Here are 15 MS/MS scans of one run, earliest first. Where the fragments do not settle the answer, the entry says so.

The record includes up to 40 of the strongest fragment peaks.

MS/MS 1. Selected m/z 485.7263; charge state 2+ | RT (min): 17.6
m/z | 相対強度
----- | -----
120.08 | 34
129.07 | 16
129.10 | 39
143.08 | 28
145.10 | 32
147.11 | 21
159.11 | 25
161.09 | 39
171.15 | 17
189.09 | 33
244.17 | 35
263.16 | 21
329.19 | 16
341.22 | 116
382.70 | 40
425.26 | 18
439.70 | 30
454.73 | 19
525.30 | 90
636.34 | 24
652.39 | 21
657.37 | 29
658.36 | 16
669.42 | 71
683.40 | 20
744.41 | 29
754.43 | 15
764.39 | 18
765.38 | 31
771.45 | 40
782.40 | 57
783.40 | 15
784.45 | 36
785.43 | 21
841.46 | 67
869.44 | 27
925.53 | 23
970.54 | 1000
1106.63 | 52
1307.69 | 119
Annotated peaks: -
Sequences that fit: no peptide assigned

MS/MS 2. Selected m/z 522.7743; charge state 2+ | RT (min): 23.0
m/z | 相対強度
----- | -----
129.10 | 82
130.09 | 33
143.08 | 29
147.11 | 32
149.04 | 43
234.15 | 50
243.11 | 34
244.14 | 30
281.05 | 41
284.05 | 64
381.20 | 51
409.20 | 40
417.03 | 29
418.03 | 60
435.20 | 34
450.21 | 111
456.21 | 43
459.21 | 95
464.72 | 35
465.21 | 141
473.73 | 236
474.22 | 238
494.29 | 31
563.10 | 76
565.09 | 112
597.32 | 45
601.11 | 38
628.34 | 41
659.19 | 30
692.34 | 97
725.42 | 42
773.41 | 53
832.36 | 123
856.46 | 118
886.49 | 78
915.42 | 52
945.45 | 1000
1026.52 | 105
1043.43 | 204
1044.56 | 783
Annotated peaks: 147.11 is y1+ +K | 234.15 is y2+ +S | 597.32 is y5+ +TYV | 725.42 is y6+ +K | 856.46 is y7+ +M | 129.10 is y1-H2O+ | 130.09 is y1-NH3+
Sequences that fit:
1) STMKTYVSK, probability 90%
Mods: none

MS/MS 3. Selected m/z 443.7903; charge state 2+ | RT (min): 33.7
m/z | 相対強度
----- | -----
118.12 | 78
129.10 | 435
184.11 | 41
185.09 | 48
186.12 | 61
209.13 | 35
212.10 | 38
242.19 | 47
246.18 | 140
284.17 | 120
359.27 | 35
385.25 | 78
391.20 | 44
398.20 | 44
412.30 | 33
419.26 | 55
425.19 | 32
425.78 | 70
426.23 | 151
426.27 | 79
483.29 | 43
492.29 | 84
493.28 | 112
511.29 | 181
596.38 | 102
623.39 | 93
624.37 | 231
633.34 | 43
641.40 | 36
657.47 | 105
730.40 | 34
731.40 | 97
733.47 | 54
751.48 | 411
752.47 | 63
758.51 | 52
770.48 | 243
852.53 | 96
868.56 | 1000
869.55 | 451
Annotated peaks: 246.18 is y2+ +KV | 359.27 is y3+ +L | 657.47 is y6+ +GKI | 758.51 is y7+ +T | 641.40 is b6+ | 385.25 is b7++ +K | 212.10 is b2-H2O+ | 398.20 is b4-NH3+ | 511.29 is b5-NH3+ | 623.39 is b6-H2O+ | 624.37 is b6-NH3+ | 751.48 is b7-H2O+ | 752.47 is b7-NH3+ | 412.30 is int(GKIL)
Sequences that fit:
1) QTGKILKV, probability 95%
Mods: none

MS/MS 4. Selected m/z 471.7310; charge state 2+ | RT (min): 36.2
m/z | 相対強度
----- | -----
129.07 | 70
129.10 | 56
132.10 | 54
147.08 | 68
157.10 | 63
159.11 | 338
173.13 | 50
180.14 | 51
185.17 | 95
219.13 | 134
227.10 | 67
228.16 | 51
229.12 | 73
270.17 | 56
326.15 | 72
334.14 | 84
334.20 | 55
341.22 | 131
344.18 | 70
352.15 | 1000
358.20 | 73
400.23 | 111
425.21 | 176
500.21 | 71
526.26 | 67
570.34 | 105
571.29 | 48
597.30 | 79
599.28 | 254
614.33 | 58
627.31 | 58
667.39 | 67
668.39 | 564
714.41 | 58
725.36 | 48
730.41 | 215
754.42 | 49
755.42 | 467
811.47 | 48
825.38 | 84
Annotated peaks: 344.18 is y3+ +PEV | 500.21 is b5+ | 599.28 is b6+ +V | 825.38 is b8+ +PE | 229.12 is y2-H2O+ | 147.08 is a2+
Sequences that fit:
1) SSTSHVPEV, probability 65%
2) something else, probability 35%

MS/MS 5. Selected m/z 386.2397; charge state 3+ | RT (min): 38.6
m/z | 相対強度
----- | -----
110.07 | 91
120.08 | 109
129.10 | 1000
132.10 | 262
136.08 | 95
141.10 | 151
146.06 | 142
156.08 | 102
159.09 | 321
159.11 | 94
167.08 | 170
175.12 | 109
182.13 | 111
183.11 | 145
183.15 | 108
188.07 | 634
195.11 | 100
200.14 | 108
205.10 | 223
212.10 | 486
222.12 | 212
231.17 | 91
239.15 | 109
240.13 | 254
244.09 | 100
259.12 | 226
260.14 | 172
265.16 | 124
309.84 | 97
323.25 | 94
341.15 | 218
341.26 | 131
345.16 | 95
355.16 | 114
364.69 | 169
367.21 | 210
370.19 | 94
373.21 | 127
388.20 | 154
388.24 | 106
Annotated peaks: -
Sequences that fit: no peptide assigned

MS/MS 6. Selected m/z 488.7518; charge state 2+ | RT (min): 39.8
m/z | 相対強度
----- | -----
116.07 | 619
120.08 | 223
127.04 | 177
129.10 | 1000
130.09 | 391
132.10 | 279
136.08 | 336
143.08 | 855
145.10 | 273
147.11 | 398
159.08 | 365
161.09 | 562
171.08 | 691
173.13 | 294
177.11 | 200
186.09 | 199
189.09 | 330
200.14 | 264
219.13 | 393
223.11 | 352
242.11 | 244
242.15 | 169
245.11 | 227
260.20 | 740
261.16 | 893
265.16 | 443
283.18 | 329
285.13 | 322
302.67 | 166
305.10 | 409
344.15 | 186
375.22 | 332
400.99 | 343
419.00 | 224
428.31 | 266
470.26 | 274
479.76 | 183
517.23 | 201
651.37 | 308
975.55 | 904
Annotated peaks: -
Sequences that fit: no confident match

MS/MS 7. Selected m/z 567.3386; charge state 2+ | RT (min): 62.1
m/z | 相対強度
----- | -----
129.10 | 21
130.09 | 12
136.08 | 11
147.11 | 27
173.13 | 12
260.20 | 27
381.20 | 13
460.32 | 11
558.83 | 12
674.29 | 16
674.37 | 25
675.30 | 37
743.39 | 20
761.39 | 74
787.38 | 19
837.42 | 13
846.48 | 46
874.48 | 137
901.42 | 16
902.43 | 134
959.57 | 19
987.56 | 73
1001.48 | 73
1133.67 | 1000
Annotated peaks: 147.11 is y1+ +K | 260.20 is y2+ +I | 460.32 is y4+ +SI | 674.37 is b6+ | 761.39 is b7+ +S | 381.20 is b7++ | 874.48 is b8+ +I | 987.56 is b9+ +I | 129.10 is y1-H2O+ | 130.09 is y1-NH3+ | 743.39 is b7-H2O+ | 846.48 is a8+ | 959.57 is a9+ | 558.83 is precursor-NH3++ | 1133.67 is precursor+
Sequences that fit:
1) RVFAAESIIK, probability 90%
Mods: none

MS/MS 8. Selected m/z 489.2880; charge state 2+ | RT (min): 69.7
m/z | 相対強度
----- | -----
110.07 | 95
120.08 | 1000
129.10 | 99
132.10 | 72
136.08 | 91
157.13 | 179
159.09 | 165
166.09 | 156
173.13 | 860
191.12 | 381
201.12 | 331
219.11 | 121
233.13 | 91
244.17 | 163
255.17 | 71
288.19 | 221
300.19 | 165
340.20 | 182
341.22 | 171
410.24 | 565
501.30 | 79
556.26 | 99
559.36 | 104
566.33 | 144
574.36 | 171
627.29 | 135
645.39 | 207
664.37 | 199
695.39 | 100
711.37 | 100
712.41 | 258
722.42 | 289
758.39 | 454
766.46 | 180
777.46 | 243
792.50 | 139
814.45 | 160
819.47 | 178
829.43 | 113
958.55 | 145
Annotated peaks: 244.17 is y2+ +PK | 501.30 is y5+ +GSI | 664.37 is y6+ +Y | 777.46 is y7+ +L | 201.12 is b2+ +SL | 129.10 is y1-H2O+ | 173.13 is a2+ | 136.08 is imm(Y)
Sequences that fit:
1) SLLYGSIPK, probability 85%
2) something else, probability 15%
Mods: none

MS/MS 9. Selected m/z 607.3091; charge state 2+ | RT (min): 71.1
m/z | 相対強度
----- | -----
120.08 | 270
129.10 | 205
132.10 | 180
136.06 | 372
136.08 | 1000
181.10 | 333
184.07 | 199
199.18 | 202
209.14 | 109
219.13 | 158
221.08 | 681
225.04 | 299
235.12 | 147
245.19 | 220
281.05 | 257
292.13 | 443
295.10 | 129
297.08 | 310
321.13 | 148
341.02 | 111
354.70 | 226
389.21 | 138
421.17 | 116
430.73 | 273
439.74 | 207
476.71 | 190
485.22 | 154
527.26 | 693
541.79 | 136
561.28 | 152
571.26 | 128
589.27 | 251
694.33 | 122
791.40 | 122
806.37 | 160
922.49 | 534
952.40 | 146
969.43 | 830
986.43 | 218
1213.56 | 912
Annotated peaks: 132.10 is y1+ +L | 245.19 is y2+ +L | 922.49 is y7+ | 292.13 is b2+ +YQ | 421.17 is b3+ +E | 969.43 is b7+ | 485.22 is b7++ | 694.33 is b5-H2O+ | 952.40 is b7-NH3+ | 476.71 is b7-NH3++ | 136.08 is imm(Y)
Sequences that fit:
1) YQEKYQELL, probability 80%
2) something else, probability 20%

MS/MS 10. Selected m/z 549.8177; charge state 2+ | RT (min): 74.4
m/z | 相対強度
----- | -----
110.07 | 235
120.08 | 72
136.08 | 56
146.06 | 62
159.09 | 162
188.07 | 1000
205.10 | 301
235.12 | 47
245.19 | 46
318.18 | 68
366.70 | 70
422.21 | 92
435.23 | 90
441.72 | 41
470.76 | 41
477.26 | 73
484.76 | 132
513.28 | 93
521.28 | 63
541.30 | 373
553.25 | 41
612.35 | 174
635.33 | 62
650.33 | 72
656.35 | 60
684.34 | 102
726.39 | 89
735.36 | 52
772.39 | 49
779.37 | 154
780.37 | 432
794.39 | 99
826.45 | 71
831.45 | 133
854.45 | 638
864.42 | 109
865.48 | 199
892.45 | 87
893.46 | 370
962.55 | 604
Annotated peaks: 245.19 is y2+ +LL | 513.28 is b4+ | 612.35 is b5+ +V | 726.39 is b6+ +N | 854.45 is b7+ +Q | 826.45 is a7+ | 541.30 is precursor-NH3++
Sequences that fit:
1) RIDQVNQLL, probability 75%
2) something else, probability 25%
Looks chimeric with: VQGHVEELW [z=2] - 205.10 is y1+ | 318.18 is y2+ | 422.21 is b4+ | 521.28 is b5+ | 650.33 is b6+ | 779.37 is b7+ | 892.45 is b8+

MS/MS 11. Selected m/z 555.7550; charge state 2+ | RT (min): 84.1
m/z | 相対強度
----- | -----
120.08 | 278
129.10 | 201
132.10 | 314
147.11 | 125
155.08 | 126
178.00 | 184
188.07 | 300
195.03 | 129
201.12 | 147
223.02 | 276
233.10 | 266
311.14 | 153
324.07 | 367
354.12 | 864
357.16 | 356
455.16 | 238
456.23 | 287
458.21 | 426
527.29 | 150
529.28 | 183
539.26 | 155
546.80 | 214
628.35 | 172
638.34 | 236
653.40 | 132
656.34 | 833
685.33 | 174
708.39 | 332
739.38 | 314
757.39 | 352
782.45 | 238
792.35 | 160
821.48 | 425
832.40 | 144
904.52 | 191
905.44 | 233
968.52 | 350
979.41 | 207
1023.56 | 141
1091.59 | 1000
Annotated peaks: -
Sequences that fit: unidentified

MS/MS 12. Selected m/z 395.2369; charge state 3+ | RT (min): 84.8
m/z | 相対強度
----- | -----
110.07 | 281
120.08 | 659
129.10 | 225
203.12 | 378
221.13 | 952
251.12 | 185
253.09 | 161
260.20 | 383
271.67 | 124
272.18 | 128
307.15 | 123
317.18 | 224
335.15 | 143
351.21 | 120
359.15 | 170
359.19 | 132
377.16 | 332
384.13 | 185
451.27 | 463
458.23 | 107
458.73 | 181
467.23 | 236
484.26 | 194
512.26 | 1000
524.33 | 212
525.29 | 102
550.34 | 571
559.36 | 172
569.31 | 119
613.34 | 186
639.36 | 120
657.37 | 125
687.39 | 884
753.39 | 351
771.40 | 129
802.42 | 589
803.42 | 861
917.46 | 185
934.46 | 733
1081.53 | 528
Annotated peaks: 260.20 is y2+ +KL | 559.36 is y4+ +WI | 512.26 is b5+ | 271.67 is y4-NH3++ | 484.26 is a5+
Sequences that fit:
1) RPSNGIWIKL, probability 75%
2) something else, probability 25%
Looks chimeric with: TFMDHVLRY [z=3] - 451.27 is y3+ | 550.34 is y4+ | 687.39 is y5+ | 802.42 is y6+

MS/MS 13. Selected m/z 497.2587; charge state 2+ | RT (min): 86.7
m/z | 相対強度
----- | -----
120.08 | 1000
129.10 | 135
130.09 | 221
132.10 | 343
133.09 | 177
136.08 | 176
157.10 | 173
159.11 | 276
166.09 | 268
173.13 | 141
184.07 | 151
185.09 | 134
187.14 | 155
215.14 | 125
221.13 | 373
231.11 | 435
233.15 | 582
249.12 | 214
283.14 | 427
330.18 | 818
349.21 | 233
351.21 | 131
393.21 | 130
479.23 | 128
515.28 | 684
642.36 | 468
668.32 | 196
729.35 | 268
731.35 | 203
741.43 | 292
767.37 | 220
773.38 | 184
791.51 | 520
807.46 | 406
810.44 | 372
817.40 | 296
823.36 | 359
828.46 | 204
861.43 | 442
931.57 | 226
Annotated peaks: 132.10 is y1+ +L | 233.15 is y2+ +T | 515.28 is y5+ +PGQ | 249.12 is b2+ +FT | 479.23 is b4+ +VM | 215.14 is y2-H2O+ | 231.11 is b2-H2O+ | 330.18 is b3-H2O+ | 221.13 is a2+ | 283.14 is int(PGQ) | 120.08 is imm(F)
Sequences that fit:
1) FTVMPGQTL, probability 90%
Mods: none

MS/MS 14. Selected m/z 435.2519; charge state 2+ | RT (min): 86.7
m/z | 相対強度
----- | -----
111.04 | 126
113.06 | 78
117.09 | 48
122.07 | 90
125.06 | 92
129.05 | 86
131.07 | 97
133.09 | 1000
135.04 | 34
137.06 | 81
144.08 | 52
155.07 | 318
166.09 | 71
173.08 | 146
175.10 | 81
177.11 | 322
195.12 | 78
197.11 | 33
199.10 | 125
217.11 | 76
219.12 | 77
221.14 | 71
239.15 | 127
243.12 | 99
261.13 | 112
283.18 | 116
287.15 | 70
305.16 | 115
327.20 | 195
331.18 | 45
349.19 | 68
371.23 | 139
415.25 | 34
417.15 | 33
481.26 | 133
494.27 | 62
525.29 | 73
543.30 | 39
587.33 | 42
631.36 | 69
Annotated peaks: -
Sequences that fit: no peptide assigned

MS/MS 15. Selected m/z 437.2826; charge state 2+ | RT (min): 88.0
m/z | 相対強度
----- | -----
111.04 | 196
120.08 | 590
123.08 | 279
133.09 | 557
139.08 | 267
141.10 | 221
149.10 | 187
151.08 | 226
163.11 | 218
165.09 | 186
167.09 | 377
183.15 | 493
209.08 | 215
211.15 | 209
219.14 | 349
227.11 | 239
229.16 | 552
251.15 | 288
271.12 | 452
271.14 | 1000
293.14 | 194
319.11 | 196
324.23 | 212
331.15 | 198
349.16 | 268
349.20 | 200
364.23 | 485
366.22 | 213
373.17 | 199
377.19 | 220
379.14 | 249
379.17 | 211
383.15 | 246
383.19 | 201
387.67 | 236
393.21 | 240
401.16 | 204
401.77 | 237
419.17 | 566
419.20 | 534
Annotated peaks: -
Sequences that fit: no peptide assigned

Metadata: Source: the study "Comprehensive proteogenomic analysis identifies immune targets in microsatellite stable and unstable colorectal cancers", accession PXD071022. The sample was prepared from Homo sapiens. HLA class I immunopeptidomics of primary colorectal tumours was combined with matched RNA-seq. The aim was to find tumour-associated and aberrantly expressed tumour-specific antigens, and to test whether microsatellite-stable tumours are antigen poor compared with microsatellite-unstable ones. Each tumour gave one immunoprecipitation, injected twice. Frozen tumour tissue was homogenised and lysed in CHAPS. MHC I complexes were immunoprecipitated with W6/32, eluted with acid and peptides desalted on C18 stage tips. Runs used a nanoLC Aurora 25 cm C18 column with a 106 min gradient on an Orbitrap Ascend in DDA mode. These are peptides measured without any protease digest. The spectra were recorded on Orbitrap Ascend.